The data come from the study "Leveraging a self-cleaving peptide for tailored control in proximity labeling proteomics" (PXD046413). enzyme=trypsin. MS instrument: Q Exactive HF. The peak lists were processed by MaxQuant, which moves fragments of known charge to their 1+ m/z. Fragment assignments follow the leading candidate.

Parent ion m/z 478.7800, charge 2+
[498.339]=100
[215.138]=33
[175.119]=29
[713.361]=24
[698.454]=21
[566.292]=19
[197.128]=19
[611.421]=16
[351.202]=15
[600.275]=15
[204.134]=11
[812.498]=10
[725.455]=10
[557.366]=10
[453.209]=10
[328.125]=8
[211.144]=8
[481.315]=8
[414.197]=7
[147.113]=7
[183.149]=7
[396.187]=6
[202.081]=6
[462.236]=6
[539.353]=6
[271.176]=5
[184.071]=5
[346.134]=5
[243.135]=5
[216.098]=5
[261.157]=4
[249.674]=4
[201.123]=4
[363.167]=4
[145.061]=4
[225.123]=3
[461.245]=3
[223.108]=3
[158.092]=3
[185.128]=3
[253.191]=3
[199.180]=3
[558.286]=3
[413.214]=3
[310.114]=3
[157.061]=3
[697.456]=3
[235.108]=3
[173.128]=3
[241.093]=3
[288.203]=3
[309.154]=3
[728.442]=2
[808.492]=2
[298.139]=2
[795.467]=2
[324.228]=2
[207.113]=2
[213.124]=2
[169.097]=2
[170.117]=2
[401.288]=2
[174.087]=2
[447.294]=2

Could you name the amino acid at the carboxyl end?
It is arginine (R).

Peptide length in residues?
Residues: 9.

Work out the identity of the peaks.
y1+ +R	175.119
y2+ +L	288.203
y3+ +L	401.288
y4+ +P	498.339
y4++	249.674
y5+ +L	611.421
y6+ +S	698.454
y7+ +N	812.498
b2+ +GS	145.061
b4+ +NS	346.134
y1-NH3+	158.092
y2-NH3+	271.176
y4-NH3+	481.315
y7-NH3+	795.467
b3-H2O+	241.093
b4-H2O+	328.125
int(SL-CO)	173.128
int(SN-CO)	174.087
int(LP-CO)	183.149
int(SN-H2O)	184.071
int(SL)	201.123
int(SN)	202.081
int(LP)	211.144
int(LPL)	324.228

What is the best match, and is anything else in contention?
GSNSLPLLR - near certain